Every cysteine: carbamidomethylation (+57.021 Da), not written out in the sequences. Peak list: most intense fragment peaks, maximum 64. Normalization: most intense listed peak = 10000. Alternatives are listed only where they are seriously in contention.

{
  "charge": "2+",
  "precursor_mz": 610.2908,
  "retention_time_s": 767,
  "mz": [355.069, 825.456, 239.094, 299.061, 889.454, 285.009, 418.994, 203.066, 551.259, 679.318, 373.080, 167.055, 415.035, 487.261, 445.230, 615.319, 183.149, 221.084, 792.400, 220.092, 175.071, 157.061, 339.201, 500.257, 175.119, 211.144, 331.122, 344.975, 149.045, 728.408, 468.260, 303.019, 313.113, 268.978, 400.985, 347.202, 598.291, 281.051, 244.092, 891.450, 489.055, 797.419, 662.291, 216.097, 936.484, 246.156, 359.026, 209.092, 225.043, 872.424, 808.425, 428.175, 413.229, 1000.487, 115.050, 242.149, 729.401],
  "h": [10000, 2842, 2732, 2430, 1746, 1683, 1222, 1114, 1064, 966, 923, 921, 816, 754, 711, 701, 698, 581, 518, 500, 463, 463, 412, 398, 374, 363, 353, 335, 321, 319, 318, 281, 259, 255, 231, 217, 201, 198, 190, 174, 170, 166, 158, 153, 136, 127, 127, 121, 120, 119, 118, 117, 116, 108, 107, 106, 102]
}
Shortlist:
- SDQPLQGM(ox)TAR [99%]
Mods: oxidation on M8; Error: +0.6 ppm; Matched intensity: 34%; Bond coverage: 8 of 10; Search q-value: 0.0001
Peak assignments:
- 175.071: a2
- 175.119: y1
- 203.066: b2
- 246.156: y2
- 313.113: b3-H2O
- 331.122: b3
- 339.201: int QPL
- 347.202: y3
- 413.229: y8-CH4SO++
- 428.175: b4
- 445.230: y8++
- 487.261: y5-CH4SO
- 500.257: y9-H2O++
- 551.259: y5
- 615.319: y6-CH4SO
- 662.291: y6-NH3
- 679.318: y6
- 728.408: y7-CH4SO
- 792.400: y7
- 825.456: y8-CH4SO
- 872.424: y8-NH3
- 889.454: y8
- 1000.487: y9-NH3

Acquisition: Protein digestion was performed with trypsin. Data were collected with HCD fragmentation on Q Exactive.